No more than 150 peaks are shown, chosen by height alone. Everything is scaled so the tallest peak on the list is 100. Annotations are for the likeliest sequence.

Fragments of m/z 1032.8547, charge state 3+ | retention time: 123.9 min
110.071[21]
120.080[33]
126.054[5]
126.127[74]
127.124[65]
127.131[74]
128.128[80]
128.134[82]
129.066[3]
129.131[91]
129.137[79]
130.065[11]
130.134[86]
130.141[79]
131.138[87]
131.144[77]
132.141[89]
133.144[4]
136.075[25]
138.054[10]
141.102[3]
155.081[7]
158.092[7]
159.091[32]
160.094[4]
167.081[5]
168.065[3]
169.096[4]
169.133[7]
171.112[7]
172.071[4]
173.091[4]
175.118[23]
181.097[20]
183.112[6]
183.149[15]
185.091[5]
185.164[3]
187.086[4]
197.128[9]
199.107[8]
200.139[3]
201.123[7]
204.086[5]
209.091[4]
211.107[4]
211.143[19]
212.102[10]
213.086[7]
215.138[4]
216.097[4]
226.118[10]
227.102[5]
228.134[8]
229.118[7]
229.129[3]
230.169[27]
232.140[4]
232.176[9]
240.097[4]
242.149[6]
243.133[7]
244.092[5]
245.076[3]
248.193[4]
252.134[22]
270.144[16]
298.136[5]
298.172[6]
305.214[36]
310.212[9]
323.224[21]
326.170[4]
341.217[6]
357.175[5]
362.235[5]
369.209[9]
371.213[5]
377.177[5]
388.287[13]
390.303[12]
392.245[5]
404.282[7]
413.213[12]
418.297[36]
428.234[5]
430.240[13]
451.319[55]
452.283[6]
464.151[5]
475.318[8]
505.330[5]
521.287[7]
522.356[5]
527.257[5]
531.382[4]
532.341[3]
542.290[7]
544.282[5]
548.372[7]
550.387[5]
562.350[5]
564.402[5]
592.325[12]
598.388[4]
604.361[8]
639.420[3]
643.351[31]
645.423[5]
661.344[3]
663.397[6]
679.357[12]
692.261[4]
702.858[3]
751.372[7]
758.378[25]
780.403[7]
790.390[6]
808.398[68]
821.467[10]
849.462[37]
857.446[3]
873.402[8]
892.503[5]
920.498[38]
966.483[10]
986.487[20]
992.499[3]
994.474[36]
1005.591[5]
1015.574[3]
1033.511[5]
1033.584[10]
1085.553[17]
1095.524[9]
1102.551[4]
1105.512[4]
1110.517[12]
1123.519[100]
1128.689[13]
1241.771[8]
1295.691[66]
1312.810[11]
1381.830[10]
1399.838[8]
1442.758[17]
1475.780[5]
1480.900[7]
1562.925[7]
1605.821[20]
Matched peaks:
Imm-F: 120.080
reporter ion: 126.127
reporter ion: 127.124
reporter ion: 127.131
reporter ion: 128.128
reporter ion: 128.134
reporter ion: 129.131
reporter ion: 129.137
reporter ion: 130.134
reporter ion: 130.141
reporter ion: 131.138
reporter ion: 131.144
reporter ion: 132.141
reporter ion: 133.144
Imm-Y: 136.075
internal TA-H2O: 155.081
y1-NH3: 158.092
Imm-W: 159.091
Imm-W iso1: 160.094
internal PS-H2O: 167.081
internal AV: 171.112
internal TA: 173.091
y1: 175.118
internal PT-H2O: 181.097
internal PL-CO: 183.149
internal PS: 185.091
internal PT: 199.107
internal LD-CO: 201.123
internal EP-H2O: 209.091
internal PL: 211.143
internal NP: 212.102
internal EP: 227.102
internal LD: 229.118
y2-NH3: 229.129
internal PTA-H2O: 252.134
internal PTA: 270.144
tag ion: 305.214
internal PLV: 310.212
internal PTAV: 369.209
b1: 392.245
y4-NH3: 413.213
y4: 430.240
b2: 521.287
y5-NH3: 527.257
y5: 544.282
b3: 592.325
y6: 643.351
b4-H2O: 661.344
b4: 679.357
y7: 758.378
a5: 780.403
b5-H2O: 790.390
b5: 808.398
y8: 873.402
a6: 966.483
y9: 986.487
b6: 994.474
y10: 1085.553
a7: 1095.524
b7-H2O: 1105.512
b7: 1123.519
y12: 1295.691
y13: 1442.758
y14: 1605.821
Suggested sequence: [+304.2071]-SEASEWEPTAVYFPLVLDDVNPSAR
Probability: 99%
Chemical formula: C134[13C]7H211N31[15N]2O45
Precursor mass error: +0.3 ppm
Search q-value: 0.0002
Protein's organism: Mus musculus
Measured neutral mass: 3095.542 Da

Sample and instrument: Organism(s): Mus musculus. Conditions of this sample: material: chondrocytes; extract: total protein (unenriched); fraction: 11. For digestion, trypsin was used. Instrument of acquisition: Orbitrap Fusion Lumos.